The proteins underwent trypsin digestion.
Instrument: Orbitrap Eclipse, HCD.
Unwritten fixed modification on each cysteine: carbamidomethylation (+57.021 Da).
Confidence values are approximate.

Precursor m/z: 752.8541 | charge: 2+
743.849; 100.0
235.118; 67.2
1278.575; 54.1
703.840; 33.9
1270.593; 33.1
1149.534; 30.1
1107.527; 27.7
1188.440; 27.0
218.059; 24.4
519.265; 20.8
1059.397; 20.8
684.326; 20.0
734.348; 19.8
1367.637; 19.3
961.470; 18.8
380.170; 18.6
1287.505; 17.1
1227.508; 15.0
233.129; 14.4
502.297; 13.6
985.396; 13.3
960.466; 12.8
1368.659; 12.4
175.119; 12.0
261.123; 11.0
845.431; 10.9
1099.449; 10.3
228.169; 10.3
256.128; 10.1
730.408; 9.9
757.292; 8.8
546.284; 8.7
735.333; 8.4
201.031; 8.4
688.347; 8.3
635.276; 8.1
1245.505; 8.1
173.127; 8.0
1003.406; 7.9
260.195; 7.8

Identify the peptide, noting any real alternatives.
HPYFDDLDNQIK
P(correct): 0.99

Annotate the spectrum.
743.849 (precursor-H2O^2); 235.118 (b2); 1270.593 (y10); 1107.527 (y9); 684.326 (y11^2); 1367.637 (y11); 380.170 (b3-H2O); 1227.508 (b10-H2O); 233.129 (int(PY-CO)); 502.297 (y4); 985.396 (b8-H2O); 960.466 (y8); 261.123 (int(PY)); 845.431 (y7); 1099.449 (b9-H2O); 730.408 (y6); 757.292 (b6-H2O); 1245.505 (b10); 1003.406 (b8); 260.195 (y2)
Probably co-isolated: VKEGMNIVEAMER (2+), giving 175.119 (y1); 228.169 (b2); 635.276 (y5); 734.348 (y6); 961.470 (y8); 1149.534 (y10); 1278.575 (y11)